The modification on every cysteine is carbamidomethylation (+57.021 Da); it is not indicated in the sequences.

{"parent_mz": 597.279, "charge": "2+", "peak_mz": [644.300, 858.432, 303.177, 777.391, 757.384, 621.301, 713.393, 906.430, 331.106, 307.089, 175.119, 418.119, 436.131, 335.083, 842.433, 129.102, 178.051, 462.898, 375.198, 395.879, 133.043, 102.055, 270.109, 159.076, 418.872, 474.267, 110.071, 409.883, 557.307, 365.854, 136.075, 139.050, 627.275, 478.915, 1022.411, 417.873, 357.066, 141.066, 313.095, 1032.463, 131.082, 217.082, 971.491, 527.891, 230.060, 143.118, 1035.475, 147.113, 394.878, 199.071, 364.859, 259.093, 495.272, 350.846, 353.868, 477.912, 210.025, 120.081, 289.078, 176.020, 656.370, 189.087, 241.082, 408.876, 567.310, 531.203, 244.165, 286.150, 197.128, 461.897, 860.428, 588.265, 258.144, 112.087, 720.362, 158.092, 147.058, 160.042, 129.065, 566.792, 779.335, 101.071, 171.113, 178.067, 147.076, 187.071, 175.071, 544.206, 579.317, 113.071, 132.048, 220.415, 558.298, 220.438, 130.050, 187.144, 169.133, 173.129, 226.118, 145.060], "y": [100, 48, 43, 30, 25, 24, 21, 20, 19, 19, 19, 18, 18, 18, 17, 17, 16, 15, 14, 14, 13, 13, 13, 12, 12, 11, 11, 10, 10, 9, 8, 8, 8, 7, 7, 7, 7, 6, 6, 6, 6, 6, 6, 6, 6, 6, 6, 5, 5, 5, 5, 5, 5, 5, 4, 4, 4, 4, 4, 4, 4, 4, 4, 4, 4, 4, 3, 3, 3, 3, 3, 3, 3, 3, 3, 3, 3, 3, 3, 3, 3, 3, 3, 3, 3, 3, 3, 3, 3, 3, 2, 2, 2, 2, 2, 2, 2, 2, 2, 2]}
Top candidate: ASEEGVM[+15.9949]VAER 99%
Chemical formula: C47H80N14O20S | Monoisotopic mass: 1192.5394 Da | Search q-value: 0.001 | Measured neutral mass: 1192.543 Da | Stretches of unproven order: A1-S2, G5-V6, A9-E10
Assignments:
immonium E	102.055
immonium R-NH3	112.087
a2	131.082
b2-H2O	141.066
y1-NH3	158.092
b2	159.076
y1	175.119
b3-H2O	270.109
y2-H2O	286.150
y3	375.198
y4	474.267
y5-CH4SO	557.307
precursor-H2O++	588.265
y5	621.301
y6-CH4SO	656.370
y7-CH4SO	713.393
y7	777.391
y8-CH4SO	842.433
y8	906.430
y9	1035.475

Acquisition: The peptides result from digestion with trypsin. Fragments with a clear isotope pattern were recalculated as singly charged ions.